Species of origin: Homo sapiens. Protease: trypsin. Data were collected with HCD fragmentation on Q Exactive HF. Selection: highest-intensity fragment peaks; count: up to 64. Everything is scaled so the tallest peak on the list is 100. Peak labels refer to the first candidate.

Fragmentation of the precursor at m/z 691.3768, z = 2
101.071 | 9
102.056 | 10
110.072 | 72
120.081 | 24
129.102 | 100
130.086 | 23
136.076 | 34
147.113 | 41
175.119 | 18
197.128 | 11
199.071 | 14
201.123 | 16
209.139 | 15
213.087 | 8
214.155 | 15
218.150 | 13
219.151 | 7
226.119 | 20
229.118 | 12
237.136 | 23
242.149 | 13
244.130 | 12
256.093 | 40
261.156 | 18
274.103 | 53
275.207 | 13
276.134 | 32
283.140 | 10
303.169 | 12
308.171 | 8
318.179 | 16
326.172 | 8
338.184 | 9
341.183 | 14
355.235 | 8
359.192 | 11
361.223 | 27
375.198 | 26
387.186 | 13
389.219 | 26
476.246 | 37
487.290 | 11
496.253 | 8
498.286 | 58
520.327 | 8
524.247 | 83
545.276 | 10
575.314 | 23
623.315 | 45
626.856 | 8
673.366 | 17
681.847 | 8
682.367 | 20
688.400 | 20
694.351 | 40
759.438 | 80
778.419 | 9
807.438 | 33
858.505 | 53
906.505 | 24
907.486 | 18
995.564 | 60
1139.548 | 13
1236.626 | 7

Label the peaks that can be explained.
102.056 a1+ | 110.072 H immonium | 129.102 y1-H2O+ | 130.086 y1-NH3+ | 147.113 y1+ | 199.071 b2-H2O+ | 201.123 int(VT) | 209.139 int(HV-CO) | 237.136 int(HV) | 244.130 y2-NH3+ | 256.093 b3-H2O+ | 261.156 y2+ | 274.103 b3+ | 308.171 int(GIH) | 318.179 y3+ | 359.192 a4+ | 375.198 y4+ | 387.186 b4+ | 476.246 y5+ | 496.253 a5+ | 498.286 y10++ | 524.247 b5+ | 575.314 y6+ | 623.315 b6+ | 626.856 y13++ | 682.367 parent-H2O++ | 688.400 y7+ | 694.351 b7+ | 759.438 y8+ | 807.438 b8+ | 858.505 y9+ | 906.505 b9+ | 995.564 y10+

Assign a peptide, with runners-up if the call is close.
[+42.0106]-SSGIHVALVTGGNK, probability 99%